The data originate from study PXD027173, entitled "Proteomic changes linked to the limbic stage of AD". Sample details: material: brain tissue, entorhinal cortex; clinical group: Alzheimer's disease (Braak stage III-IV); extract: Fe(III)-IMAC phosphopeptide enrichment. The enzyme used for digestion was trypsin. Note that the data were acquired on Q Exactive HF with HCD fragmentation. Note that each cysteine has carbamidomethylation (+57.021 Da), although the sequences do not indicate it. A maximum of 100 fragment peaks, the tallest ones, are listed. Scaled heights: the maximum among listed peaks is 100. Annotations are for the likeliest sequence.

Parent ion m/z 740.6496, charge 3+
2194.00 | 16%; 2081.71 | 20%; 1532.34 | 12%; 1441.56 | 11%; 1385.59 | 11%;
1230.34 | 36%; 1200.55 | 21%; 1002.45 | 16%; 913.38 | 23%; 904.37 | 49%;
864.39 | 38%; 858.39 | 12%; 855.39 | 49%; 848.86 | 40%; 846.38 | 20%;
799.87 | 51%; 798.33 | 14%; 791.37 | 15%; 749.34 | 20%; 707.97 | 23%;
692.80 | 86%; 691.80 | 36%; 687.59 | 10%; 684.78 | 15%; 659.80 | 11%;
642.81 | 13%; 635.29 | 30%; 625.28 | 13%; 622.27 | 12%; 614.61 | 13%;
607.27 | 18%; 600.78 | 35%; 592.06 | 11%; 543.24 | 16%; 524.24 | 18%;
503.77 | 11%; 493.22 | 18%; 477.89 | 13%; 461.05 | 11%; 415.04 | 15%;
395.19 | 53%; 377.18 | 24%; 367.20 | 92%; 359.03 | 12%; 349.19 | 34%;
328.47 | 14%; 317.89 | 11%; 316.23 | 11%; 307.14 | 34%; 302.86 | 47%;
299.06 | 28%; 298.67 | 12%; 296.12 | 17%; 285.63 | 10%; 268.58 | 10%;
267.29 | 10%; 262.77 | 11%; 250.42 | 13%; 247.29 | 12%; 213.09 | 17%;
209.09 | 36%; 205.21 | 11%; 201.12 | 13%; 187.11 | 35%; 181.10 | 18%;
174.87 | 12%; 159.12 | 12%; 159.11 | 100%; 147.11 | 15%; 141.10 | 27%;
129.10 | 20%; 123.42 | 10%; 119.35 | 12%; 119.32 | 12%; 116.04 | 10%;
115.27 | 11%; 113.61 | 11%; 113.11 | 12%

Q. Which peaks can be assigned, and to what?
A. 147.11 [y(1)], 307.14 [y(2)], 493.22 [y(3)], 622.27 [y(4)], 858.39 [y(6)], 1002.45 [y(8)], 1200.55 [y(10)], 600.78 [y(10)^2+], 798.33 [y(13)^2+], 848.86 [y(14)^2+], 913.38 [y(15)^2+], 209.09 [b(2)], 296.12 [b(3)], 395.19 [b(4)], 524.24 [b(5)], 625.28 [b(6)], 129.10 [y(1)-H2O], 543.24 [y(9)-H2O^2+], 635.29 [y(11)-H3PO4^2+], 692.80 [y(12)-H3PO4^2+], 749.34 [y(13)-H3PO4^2+], 799.87 [y(14)-H3PO4^2+], 864.39 [y(15)-H3PO4^2+], 904.37 [y(15)-H2O^2+], 377.18 [b(4)-H2O], 607.27 [b(6)-H2O], 181.10 [a(2)], 367.20 [a(4)], 159.11 [internal-SV-CO], 187.11 [internal-SV]

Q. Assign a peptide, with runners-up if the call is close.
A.
1) [Gln->pyro-Glu]-QPSVETLDS[Phospho]PTGSHVEWCK [very strong]

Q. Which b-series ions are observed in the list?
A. b2, b3, b4, b5 and b6.

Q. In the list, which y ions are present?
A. y1, y2, y3, y4, y6, y8, y10, y13, y14 and y15.

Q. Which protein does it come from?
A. Phosphatidylinositol-3-phosphate phosphatase MTMR1 (MTMR1, Q13613), residues 41 to 59.